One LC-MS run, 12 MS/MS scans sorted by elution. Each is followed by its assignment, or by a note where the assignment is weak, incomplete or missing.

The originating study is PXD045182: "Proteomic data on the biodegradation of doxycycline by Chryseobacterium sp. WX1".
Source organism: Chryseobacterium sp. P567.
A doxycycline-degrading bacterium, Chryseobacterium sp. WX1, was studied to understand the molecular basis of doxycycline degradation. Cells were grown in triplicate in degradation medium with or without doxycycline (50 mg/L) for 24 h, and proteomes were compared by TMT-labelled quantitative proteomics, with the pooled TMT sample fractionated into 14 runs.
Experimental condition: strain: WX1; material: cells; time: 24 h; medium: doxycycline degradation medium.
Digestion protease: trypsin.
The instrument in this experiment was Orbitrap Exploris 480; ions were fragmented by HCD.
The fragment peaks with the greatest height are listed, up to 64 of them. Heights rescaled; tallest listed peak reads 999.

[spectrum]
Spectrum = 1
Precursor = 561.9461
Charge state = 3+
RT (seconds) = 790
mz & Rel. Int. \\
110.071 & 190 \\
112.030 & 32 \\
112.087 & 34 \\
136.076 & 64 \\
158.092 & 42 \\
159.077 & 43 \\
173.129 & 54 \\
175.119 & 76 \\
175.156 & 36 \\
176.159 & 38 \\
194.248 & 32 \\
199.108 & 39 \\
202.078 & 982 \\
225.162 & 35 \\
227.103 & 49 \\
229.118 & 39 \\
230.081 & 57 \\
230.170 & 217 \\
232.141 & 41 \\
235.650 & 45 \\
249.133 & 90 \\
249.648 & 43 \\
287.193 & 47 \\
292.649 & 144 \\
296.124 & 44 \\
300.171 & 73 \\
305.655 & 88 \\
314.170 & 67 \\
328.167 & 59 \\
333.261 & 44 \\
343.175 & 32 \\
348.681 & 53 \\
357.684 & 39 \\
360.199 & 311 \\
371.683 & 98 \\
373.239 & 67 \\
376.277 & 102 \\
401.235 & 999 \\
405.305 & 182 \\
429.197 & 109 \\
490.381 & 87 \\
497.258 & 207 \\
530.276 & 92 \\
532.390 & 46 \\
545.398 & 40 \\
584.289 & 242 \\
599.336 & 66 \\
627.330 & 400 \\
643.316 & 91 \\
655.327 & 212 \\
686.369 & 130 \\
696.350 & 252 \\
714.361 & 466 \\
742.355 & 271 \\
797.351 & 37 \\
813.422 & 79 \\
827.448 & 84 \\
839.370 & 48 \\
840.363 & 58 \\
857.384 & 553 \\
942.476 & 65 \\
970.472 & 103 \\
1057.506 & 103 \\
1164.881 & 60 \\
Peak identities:
y(1)+ +R	175.119
y(2)+ +G	232.141
y(4)+ +GA	360.199
y(5)+ +H	497.258
y(5)++	249.133
y(6)+ +S	584.289
y(6)++	292.649
y(7)+ +A	655.327
y(7)++	328.167
y(8)+ +S	742.355
y(8)++	371.683
y(9)+ +N(deam)	857.384
y(9)++	429.197
y(10)+ +L	970.472
y(11)+ +S	1057.506
b(1)+ +(tmt)-G	287.193
b(2)+ +N	401.235
b(4)+ +PE	627.330
b(5)+ +S	714.361
b(6)+ +L	827.448
b(7)+ +N(deam)	942.476
y(1)-NH3+	158.092
y(4)-NH3+	343.175
y(9)-H2O+	839.370
y(9)-NH3+	840.363
b(5)-H2O+	696.350
a(2)+	373.239
a(4)+	599.336
a(5)+	686.369
SA internal	159.077
PE-CO internal	199.108
PE internal	227.103
LN(deam) internal	229.118
imm. H	110.071
imm. R-NH3	112.087
intact tag	230.170
Hits: {"(tmt)-GNPESLN(deam)SASHGAGR": "near certain"}
Cleavages seen: 12 of 14

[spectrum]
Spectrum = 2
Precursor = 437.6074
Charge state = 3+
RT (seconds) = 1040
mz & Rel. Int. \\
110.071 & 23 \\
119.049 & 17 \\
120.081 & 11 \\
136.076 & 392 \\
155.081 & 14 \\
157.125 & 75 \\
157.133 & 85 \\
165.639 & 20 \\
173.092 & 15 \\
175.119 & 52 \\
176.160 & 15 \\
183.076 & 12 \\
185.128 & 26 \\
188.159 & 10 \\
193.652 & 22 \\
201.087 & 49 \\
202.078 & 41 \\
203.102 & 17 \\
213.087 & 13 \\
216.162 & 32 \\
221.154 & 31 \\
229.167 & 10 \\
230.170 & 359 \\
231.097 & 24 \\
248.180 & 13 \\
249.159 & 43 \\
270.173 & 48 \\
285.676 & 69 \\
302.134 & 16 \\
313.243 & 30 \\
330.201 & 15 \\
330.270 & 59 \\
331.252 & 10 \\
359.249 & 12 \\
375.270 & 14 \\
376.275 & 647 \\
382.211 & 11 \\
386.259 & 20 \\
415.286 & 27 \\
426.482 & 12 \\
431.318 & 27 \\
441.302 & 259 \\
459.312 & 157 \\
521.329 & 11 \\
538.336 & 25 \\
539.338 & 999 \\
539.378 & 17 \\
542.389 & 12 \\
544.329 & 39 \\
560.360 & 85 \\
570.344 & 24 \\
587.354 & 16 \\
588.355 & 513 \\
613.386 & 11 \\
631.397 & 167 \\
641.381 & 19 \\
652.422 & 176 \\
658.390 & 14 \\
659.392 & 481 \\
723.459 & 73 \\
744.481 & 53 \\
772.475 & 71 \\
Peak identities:
y(1)+ +K(tmt)	376.275
y(2)+ +Y	539.338
y(2)++	270.173
y(3)+ +L	652.422
y(4)+ +A	723.459
b(2)+ +K(tmt)T	459.312
b(3)+ +E	588.355
b(4)+ +A	659.392
b(4)++	330.201
b(5)+ +L	772.475
y(1)-NH3+	359.249
y(2)-H2O+	521.329
b(2)-H2O+	441.302
b(2)-H2O++	221.154
b(3)-H2O+	570.344
b(3)-H2O++	285.676
b(4)-H2O+	641.381
a(1)+	330.270
a(2)+	431.318
a(3)+	560.360
a(4)+	631.397
a(5)+	744.481
AL-CO internal	157.133
EA-CO internal	173.092
EA-H2O internal	183.076
AL internal	185.128
EA internal	201.087
TE-CO internal	203.102
TE-H2O internal	213.087
TE internal	231.097
TEA internal	302.134
imm. Y	136.076
intact tag	230.170
Hits: {"K(tmt)TEALYK(tmt)": "likely"}

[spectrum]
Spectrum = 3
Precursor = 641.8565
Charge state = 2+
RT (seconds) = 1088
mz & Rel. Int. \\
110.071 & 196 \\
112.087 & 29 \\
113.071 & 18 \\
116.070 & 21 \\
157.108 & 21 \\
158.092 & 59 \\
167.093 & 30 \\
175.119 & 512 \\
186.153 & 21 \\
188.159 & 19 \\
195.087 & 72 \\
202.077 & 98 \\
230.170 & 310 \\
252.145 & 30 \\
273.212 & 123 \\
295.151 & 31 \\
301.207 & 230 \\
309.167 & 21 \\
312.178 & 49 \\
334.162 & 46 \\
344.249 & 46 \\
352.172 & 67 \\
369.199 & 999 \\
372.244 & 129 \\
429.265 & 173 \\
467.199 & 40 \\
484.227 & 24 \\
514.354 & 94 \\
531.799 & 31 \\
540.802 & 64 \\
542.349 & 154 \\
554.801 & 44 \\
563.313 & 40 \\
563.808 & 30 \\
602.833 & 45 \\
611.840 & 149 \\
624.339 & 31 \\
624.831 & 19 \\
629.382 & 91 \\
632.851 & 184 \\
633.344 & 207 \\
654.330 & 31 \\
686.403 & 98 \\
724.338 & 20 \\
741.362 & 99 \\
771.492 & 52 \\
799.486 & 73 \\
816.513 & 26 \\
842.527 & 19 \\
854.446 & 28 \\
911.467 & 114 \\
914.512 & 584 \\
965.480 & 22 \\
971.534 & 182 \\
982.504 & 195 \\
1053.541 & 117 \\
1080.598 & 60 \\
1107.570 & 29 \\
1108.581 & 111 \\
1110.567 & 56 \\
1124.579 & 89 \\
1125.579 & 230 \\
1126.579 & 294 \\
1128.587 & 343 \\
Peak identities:
y(1)+ +R	175.119
y(2)+ +H	312.178
y(3)+ +G	369.199
y(4)+ +N(deam)	484.227
y(6)+ +GL	654.330
y(7)+ +S	741.362
y(8)+ +I	854.446
y(9)+ +G	911.467
y(10)+ +A	982.504
b(1)+ +(tmt)-A	301.207
b(2)+ +A	372.244
b(3)+ +G	429.265
b(4)+ +I	542.349
b(5)+ +S	629.382
b(6)+ +G	686.403
b(7)+ +L	799.486
b(8)+ +N(deam)	914.512
b(9)+ +G	971.534
b(10)++ +H	554.801
y(1)-H2O+	157.108
y(1)-NH3+	158.092
y(2)-NH3+	295.151
y(3)-NH3+	352.172
y(4)-NH3+	467.199
y(7)-NH3+	724.338
y(10)-NH3+	965.480
a(1)+	273.212
a(2)+	344.249
a(4)+	514.354
a(7)+	771.492
precursor-H2O++	632.851
precursor-NH3++	633.344
GH-CO internal	167.093
GH internal	195.087
imm. H	110.071
imm. R-NH3	112.087
intact tag	230.170
Hits: {"(tmt)-AAGISGLN(deam)GHR": "near certain"}
Cleavages seen: 10 of 10

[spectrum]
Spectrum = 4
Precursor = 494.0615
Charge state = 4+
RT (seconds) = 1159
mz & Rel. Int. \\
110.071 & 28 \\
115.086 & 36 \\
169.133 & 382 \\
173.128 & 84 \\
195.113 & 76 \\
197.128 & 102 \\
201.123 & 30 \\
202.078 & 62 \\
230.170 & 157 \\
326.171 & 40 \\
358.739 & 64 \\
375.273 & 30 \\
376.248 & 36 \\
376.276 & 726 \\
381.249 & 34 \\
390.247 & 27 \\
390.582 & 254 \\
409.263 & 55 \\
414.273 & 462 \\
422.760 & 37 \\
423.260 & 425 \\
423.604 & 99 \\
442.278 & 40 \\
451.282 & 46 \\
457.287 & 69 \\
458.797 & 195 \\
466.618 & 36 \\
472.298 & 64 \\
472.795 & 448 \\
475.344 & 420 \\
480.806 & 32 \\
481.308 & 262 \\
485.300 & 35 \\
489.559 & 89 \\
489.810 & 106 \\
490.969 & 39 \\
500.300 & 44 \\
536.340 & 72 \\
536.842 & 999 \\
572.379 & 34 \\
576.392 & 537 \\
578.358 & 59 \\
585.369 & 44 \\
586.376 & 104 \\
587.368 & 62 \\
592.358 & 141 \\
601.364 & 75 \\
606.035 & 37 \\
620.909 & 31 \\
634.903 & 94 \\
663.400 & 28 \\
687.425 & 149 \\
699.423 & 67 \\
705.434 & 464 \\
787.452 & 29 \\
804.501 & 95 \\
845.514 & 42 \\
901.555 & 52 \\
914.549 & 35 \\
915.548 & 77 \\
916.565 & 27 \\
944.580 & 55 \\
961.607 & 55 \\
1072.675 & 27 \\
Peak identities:
y(1)+ +K(tmt)	376.276
y(2)+ +V	475.344
y(3)+ +T	576.392
y(4)+ +E	705.434
y(5)+ +V	804.501
y(6)+ +P	901.555
y(6)++	451.282
b(5)+	1072.675
b(5)++	536.842
b(6)++ +P	585.369
b(6)+++	390.582
b(7)++ +V	634.903
b(7)+++	423.604
b(8)++ +E	699.423
b(8)+++	466.618
b(9)+++ +T	500.300
y(4)-H2O+	687.425
y(6)-H2O++	442.278
y(7)-H2O++	620.909
precursor-H2O++++	489.559
precursor-NH3++++	489.810
PV-CO internal	169.133
TV-CO internal	173.128
PV internal	197.128
TV internal	201.123
PVE internal	326.171
EVK(tmt) internal	586.376
intact tag	230.170
Hits: {"(tmt)-KEEVK(tmt)PVETVK(tmt)": "very likely"}
Cleavages seen: 6 of 10; Protein match: Translation initiation factor IF-2 (infB, A0A411DR33)

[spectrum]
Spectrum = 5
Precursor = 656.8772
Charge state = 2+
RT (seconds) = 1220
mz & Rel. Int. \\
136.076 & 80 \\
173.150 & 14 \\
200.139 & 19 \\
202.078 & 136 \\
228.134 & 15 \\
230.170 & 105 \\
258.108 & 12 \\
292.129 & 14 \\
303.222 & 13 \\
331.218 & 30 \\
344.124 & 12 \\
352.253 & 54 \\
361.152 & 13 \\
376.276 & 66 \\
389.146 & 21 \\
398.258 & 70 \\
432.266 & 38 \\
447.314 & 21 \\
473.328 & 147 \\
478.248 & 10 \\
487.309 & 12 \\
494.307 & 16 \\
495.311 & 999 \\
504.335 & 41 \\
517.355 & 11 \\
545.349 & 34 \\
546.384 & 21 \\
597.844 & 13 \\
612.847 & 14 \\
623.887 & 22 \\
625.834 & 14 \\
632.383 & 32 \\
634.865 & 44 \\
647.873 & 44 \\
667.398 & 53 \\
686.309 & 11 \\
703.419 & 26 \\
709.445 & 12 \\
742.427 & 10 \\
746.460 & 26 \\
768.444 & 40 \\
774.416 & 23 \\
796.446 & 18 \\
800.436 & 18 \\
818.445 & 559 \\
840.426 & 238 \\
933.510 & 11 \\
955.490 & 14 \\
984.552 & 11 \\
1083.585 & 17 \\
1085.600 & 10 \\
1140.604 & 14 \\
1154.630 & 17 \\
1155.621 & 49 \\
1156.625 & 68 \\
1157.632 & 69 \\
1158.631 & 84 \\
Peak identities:
y(1)+ +K(tmt)	376.276
y(2)+ +P	473.328
b(1)+ +(tmt)-T	331.218
b(2)+ +T	432.266
b(3)+ +L	545.349
b(4)+ +S	632.383
b(5)+ +A	703.419
b(6)+ +D(na)	840.426
a(1)+	303.222
a(3)+	517.355
precursor-H2O++	647.873
intact tag	230.170
Hits: {"(tmt)-TTLSADPK(tmt) with a sodium ion in place of a proton (+21.982 Da) (unlocalised)": "very likely"}

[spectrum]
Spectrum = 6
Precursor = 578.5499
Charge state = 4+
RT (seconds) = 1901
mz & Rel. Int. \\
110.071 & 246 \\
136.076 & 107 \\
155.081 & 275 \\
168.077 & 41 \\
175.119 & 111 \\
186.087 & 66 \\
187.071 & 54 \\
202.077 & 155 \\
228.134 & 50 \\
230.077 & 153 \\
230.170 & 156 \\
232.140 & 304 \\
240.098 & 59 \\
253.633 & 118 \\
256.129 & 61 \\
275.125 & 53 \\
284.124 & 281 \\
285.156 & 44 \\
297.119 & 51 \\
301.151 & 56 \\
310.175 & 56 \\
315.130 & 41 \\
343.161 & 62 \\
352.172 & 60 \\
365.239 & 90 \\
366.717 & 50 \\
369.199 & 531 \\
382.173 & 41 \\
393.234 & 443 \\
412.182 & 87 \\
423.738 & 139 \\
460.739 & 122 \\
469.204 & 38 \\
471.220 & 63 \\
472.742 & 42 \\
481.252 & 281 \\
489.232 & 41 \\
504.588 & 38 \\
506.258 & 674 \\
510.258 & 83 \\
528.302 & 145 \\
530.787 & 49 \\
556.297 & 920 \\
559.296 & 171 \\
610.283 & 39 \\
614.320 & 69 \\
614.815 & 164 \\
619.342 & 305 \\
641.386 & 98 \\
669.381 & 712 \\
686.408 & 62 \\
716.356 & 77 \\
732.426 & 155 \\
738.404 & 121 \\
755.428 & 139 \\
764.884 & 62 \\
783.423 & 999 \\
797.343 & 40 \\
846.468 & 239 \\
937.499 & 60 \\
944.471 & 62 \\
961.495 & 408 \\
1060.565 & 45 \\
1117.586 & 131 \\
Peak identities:
y(1)+ +R	175.119
y(2)+ +G	232.140
y(3)+ +H	369.199
y(4)+ +H	506.258
y(4)++	253.633
y(5)+ +L	619.342
y(5)++	310.175
y(6)+ +L	732.426
y(6)++	366.717
y(7)+ +N	846.468
y(7)++	423.738
y(8)+ +N(deam)	961.495
y(8)++	481.252
y(9)+ +V	1060.565
y(9)++	530.787
y(10)+ +G	1117.586
y(10)++	559.296
y(13)++ +GEQ	716.356
y(14)++ +P	764.884
y(14)+++	510.258
b(1)+ +(tmt)-Y	393.234
b(2)+ +Y	556.297
b(3)+ +L	669.381
b(4)+ +N	783.423
b(6)+ +PG	937.499
y(3)-NH3+	352.172
y(4)-NH3+	489.232
y(8)-NH3+	944.471
y(8)-NH3++	472.742
y(11)-NH3++	614.815
a(1)+	365.239
a(2)+	528.302
a(3)+	641.386
a(4)+	755.428
PG internal	155.081
QG internal	186.087
GE internal	187.071
LN internal	228.134
N(deam)N internal	230.077
HH internal	275.125
PGE internal	284.124
QGV internal	285.156
GEQ-H2O internal	297.119
GEQ internal	315.130
N(deam)NL internal	343.161
PGEQ internal	412.182
PGEQG internal	469.204
imm. H	110.071
imm. Y	136.076
intact tag	230.170
Hits: {"(tmt)-YYLNPGEQGVN(deam)NLLHHGR": "near certain"}
Cleavages seen: 16 of 17

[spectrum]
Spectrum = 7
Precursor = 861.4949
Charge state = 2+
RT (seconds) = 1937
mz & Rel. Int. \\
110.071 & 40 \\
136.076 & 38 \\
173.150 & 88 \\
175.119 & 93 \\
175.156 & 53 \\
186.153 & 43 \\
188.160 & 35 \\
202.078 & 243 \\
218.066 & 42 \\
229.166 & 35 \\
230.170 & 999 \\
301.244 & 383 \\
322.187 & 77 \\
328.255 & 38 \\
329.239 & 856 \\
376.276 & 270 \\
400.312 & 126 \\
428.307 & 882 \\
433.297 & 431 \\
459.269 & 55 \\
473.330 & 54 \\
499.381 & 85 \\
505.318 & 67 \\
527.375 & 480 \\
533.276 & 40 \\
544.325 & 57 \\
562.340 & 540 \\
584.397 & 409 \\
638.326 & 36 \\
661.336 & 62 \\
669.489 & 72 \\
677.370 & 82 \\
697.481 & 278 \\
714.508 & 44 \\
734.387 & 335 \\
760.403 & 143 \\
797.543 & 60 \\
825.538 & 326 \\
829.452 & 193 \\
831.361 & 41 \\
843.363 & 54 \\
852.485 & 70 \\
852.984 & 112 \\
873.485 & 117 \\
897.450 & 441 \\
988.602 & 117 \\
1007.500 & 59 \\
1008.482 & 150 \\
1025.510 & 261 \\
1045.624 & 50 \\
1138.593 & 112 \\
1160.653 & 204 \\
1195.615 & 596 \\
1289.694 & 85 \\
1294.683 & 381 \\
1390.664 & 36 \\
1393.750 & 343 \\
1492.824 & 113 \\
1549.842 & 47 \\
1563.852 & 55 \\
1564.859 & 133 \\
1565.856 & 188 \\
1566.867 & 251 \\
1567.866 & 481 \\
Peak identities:
y(1)+ +K(tmt)	376.276
y(2)+ +G	433.297
y(3)+ +E	562.340
y(4)+ +D	677.370
y(5)+ +G	734.387
y(6)+ +Y	897.450
y(7)+ +Q	1025.510
y(8)+ +L	1138.593
y(9)+ +G	1195.615
y(10)+ +V	1294.683
y(11)+ +V	1393.750
b(1)+ +(tmt)-V	329.239
b(2)+ +V	428.307
b(3)+ +V	527.375
b(4)+ +G	584.397
b(5)+ +L	697.481
b(6)+ +Q	825.538
b(7)+ +Y	988.602
b(8)+ +G	1045.624
b(9)+ +D	1160.653
b(10)+ +E	1289.694
y(3)-H2O+	544.325
y(7)-H2O+	1007.500
y(7)-NH3+	1008.482
a(1)+	301.244
a(2)+	400.312
a(3)+	499.381
a(5)+	669.489
a(6)+	797.543
precursor-H2O++	852.485
precursor-NH3++	852.984
imm. Y	136.076
intact tag	230.170
Hits: {"(tmt)-VVVGLQYGDEGK(tmt)": "near certain"}
Cleavages seen: 11 of 11; Specificity: one end was not made by the enzyme

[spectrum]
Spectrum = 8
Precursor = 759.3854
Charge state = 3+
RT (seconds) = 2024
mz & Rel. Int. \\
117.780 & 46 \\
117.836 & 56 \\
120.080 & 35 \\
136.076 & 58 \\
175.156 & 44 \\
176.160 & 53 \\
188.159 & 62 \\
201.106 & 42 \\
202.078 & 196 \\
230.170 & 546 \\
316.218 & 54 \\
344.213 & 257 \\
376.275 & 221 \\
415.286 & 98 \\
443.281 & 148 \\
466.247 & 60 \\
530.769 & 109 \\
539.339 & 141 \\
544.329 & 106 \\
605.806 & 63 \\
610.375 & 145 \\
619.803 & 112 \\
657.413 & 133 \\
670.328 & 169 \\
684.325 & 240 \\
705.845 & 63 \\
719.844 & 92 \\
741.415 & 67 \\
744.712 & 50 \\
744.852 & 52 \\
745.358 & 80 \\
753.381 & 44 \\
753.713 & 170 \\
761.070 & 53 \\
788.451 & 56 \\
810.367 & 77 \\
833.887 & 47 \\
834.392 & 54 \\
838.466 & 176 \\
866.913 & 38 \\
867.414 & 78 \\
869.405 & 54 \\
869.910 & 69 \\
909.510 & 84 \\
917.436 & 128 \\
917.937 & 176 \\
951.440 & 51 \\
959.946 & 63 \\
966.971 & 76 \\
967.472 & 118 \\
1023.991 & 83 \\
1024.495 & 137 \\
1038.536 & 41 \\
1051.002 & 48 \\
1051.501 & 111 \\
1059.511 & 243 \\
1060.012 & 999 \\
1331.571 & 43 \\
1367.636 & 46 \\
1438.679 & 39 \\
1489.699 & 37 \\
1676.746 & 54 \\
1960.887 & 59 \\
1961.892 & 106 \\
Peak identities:
y(1)+ +K(tmt)	376.275
y(2)+ +Y	539.339
y(3)+ +A	610.375
y(4)+ +M	741.415
y(5)+ +P	838.466
y(6)+ +A	909.510
y(12)++	744.852
y(13)++ +M	810.367
y(14)++ +L	866.913
y(15)++ +T	917.436
y(16)++ +V	966.971
b(1)+ +(tmt)-N	344.213
b(2)+ +V	443.281
b(3)+ +T	544.329
b(4)+ +L	657.413
b(5)+ +M	788.451
b(11)+	1367.636
b(12)+ +A	1438.679
a(1)+	316.218
a(2)+	415.286
precursor-H2O+++	753.381
precursor-NH3+++	753.713
imm. Y	136.076
intact tag	230.170
y(12)++ isotope	745.358
y(15)++ isotope	917.937
y(16)++ isotope	967.472
Hits: {"(tmt)-NVTLMGGNAEEAPMAYK(tmt) plus a sodium ion in place of a proton (+21.982 Da), site not determined": "very likely"}

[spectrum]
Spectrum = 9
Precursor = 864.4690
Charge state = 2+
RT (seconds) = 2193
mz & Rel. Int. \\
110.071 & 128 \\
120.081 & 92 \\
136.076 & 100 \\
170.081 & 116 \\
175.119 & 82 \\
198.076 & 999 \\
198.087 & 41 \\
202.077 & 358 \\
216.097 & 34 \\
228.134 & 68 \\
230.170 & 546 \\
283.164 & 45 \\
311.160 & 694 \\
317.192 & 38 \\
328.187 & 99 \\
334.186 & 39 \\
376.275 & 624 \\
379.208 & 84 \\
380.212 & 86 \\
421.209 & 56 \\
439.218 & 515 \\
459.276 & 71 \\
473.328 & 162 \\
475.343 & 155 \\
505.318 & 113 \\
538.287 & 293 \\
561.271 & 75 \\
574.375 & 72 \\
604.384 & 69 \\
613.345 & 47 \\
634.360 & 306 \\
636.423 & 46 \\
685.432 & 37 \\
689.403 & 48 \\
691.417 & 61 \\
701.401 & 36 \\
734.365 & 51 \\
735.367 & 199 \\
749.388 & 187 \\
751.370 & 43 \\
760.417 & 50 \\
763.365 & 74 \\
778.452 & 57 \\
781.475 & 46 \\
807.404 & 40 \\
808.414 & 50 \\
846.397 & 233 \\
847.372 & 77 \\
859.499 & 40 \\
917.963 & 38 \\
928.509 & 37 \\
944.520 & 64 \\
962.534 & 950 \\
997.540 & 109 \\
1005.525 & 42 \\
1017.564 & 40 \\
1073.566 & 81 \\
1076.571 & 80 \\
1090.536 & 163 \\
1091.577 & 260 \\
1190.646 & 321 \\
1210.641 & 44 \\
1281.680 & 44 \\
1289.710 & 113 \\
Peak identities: no assignments
Hits: no reliable match

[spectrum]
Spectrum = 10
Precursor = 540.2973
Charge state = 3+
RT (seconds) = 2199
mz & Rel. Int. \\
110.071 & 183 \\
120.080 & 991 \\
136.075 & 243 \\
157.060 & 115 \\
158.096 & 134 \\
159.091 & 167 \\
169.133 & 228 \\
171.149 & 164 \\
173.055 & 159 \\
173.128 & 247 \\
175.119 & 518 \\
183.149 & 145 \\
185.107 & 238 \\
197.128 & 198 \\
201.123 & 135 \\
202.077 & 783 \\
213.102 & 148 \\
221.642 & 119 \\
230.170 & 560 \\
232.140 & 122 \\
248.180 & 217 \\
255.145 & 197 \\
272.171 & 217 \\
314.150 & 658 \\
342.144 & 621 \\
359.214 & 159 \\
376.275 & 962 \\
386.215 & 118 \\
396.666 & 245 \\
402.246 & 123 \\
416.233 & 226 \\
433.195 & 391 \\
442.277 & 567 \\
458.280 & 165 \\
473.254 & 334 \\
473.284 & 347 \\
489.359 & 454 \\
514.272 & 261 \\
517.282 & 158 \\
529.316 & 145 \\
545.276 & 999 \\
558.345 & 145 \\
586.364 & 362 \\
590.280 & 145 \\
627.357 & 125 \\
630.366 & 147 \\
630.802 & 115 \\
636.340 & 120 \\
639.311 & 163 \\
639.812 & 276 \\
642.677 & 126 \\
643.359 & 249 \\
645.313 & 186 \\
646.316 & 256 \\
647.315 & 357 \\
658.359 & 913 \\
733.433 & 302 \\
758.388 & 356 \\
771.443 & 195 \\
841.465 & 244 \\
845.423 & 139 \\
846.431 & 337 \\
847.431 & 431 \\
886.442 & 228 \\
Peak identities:
y(1)+ +R	175.119
y(2)+ +P	272.171
y(3)+ +N	386.215
y(4)+ +Q	514.272
y(5)+ +M	645.313
y(7)+ +SL	845.423
y(11)++	636.340
b(2)+ +(tmt)-DA	416.233
b(3)+ +E	545.276
b(4)+ +I	658.359
b(5)+ +I	771.443
y(2)-NH3+	255.145
a(3)+	517.282
a(4)+	630.366
intact tag	230.170
y(5)+ isotope	646.316
y(5)+ 2nd isotope	647.315
y(7)+ isotope	846.431
y(7)+ 2nd isotope	847.431
Hits: {"(tmt)-DAEIISLMQNPR isolated at M+3": "near certain"}
Cleavages seen: 10 of 11

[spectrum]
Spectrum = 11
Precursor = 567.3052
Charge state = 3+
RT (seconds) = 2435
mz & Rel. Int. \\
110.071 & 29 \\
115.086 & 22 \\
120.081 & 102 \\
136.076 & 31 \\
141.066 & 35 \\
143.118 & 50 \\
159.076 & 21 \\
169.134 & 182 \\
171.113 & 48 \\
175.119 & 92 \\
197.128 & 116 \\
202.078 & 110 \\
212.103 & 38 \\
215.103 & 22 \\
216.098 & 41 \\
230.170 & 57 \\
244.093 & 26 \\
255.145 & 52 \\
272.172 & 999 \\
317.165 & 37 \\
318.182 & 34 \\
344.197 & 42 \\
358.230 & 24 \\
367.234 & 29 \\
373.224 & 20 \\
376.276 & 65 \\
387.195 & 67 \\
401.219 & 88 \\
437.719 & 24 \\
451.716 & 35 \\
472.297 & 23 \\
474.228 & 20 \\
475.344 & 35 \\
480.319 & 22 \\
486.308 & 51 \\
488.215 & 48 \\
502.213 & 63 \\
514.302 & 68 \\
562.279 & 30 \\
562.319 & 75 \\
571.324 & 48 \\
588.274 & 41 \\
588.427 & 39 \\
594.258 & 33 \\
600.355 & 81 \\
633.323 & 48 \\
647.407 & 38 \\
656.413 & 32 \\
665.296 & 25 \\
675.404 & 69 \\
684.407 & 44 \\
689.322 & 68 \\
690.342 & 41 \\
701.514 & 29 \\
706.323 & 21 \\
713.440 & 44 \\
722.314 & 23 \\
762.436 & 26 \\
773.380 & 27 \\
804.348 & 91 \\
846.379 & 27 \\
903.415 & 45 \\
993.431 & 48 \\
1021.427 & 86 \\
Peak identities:
y(1)+ +R	175.119
y(2)+ +P	272.172
y(3)+ +D	387.195
y(4)+ +S	474.228
y(5)+ +N	588.274
y(6)+ +T	689.322
y(7)+ +D	804.348
y(8)+ +V	903.415
b(2)+ +LG	171.113
b(5)+ +IPV	480.319
b(7)+ +FG	684.407
y(2)-NH3+	255.145
a(2)+	143.118
a(7)+	656.413
PV-CO internal	169.134
PV internal	197.128
VD internal	215.103
TN internal	216.098
FGI internal	318.182
PVF internal	344.197
GIPV internal	367.234
PVFG internal	401.219
PVFGI internal	514.302
imm. F	120.081
Hits: {"LGIPVFGIVDTNSDPR": "near certain"}
Cleavages seen: 11 of 15

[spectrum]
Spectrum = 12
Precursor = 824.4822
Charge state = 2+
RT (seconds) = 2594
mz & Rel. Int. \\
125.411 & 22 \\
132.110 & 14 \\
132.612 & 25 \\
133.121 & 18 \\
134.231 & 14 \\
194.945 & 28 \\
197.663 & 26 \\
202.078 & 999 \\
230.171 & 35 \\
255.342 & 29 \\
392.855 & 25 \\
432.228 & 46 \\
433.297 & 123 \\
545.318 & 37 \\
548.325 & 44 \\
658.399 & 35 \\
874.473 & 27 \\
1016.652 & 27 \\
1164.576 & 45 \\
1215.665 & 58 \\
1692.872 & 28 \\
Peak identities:
y(2)+ +GK(tmt)	433.297
y(3)+ +N(deam)	548.325
b(2)+ +(tmt)-SD	432.228
b(3)+ +I	545.318
b(4)+ +L	658.399
b(6)+ +ES	874.473
b(9)+ +LLN(deam)	1215.665
intact tag	230.171
Hits: {"(tmt)-SDILESLLN(deam)GK(tmt)": "very likely"}
Cleavages seen: 6 of 10